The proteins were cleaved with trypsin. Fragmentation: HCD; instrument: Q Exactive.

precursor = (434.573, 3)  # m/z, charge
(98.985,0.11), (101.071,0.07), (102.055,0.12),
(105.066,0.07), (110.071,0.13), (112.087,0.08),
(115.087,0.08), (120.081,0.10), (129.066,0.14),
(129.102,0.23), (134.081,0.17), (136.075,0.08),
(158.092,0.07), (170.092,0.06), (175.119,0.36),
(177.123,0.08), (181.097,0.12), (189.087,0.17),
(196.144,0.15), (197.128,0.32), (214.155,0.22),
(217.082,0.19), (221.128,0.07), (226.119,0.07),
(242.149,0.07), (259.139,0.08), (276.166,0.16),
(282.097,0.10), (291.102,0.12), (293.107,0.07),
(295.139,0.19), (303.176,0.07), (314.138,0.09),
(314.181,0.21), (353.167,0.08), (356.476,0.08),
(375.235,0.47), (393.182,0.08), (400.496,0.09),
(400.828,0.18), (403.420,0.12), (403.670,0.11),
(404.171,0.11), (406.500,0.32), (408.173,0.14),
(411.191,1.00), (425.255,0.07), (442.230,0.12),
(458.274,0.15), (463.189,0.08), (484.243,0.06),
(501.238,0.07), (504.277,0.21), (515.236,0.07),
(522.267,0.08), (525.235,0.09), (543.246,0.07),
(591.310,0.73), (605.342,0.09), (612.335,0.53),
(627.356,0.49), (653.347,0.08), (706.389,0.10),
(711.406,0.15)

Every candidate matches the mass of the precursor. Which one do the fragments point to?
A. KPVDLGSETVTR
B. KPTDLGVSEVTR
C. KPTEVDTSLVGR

(B)
b and y ions matched to peaks: 3 for A, 8 for B and 1 for C.

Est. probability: 0.99
Fragment assignments: y5 = 591.310; b6 = 612.335; y3 = 375.235; y1 = 175.119; y4 = 504.277; y2 = 276.166; b7 = 711.406; b4 = 442.230; E immonium = 102.055; y2-NH3 = 259.139; R-NH3 immonium = 112.087; b2-NH3++ = 105.066; y1-NH3 = 158.092; internal-PTDLG = 484.243